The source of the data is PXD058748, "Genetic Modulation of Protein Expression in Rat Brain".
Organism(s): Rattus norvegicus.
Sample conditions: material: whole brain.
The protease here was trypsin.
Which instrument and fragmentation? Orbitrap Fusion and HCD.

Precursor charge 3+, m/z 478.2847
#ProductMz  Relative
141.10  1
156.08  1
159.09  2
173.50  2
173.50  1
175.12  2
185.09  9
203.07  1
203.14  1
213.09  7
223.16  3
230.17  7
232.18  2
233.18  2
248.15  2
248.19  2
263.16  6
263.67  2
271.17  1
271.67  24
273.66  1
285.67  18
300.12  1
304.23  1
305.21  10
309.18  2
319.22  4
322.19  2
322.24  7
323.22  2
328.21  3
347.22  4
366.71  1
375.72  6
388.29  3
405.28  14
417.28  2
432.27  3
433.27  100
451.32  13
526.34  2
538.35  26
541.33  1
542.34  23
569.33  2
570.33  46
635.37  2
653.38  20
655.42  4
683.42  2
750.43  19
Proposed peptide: (tmtpro)-QHIPDSK(tmtpro) (99%)
Modified residues: a TMTpro tag on the N-terminus and a TMTpro tag on K7; Chemical formula: C51[13C]14H107N13[15N]4O18; Calculated monoisotopic mass: 1431.8331 Da; Intensity explained: 76%; From protein: ATP-binding cassette, subfamily A (ABC1), member 8a (Abca8a, D3ZCF8); Position in protein: 735-741; Species: Rattus norvegicus; Precursor neutral mass: 1431.832 Da; Residues the ladder does not order: none
Explained peaks:
mz,ion
451.32,y1
538.35,y2
653.38,y3
750.43,y4
375.72,y4(2+)
433.27,b1
570.33,b2
285.67,b2(2+)
683.42,b3
635.37,y3-18
366.71,y4-18(2+)
405.28,a1
542.34,a2
655.42,a3
185.09,internal PD-28
203.07,internal DS
213.09,internal PD
300.12,internal PDS
305.21,cleaved tag